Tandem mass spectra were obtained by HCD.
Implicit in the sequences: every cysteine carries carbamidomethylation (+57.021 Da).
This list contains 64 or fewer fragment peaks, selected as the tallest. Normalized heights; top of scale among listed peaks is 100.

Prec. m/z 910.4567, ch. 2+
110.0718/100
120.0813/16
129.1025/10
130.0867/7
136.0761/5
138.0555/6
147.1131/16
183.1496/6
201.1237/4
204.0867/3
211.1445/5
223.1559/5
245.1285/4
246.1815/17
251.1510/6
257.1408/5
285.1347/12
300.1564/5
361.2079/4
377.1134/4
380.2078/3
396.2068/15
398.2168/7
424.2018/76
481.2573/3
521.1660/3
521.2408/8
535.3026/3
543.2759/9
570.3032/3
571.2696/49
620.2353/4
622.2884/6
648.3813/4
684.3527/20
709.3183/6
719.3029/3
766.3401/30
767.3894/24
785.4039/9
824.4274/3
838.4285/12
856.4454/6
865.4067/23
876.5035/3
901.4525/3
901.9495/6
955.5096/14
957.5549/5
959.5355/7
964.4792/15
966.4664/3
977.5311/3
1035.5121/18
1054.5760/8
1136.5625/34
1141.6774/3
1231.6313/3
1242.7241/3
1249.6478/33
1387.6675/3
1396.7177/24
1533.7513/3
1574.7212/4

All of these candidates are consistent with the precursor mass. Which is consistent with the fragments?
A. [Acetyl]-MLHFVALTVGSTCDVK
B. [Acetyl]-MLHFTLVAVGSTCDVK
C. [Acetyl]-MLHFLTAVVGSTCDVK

Candidate C, [Acetyl]-MLHFLTAVVGSTCDVK. b and y ions with a match: 18 for A, 19 for B and 22 for C.

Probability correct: 0.99
Ion assignments: imm H = 110.0718, b3+ = 424.2018, b4+ = 571.2696, y11+ = 1136.5625, y12+ = 1249.6478, y7+ = 766.3401, y13+ = 1396.7177, y14++ = 767.3894, y8+ = 865.4067, b5+ = 684.3527, y10+ = 1035.5121, y2+ = 246.1815, imm F = 120.0813, y1+ = 147.1131, y9+ = 964.4792, a3+ = 396.2068, b8+ = 955.5096, b7-H2O+ = 838.4285, int HF = 285.1347, y1-H2O+ = 129.1025, b6+ = 785.4039, a4+ = 543.2759, b9+ = 1054.5760, y4+ = 521.2408, y1-NH3+ = 130.0867, int LHF = 398.2168, y5+ = 622.2884, b7+ = 856.4454, y6+ = 709.3183, p-NH3++ = 901.9495, int LH = 251.1510, int HF-CO = 257.1408, int LH-CO = 223.1559, int TCD = 377.1134, b14+ = 1574.7212, y3+ = 361.2079, y12-H2O+ = 1231.6313, p-H2O++ = 901.4525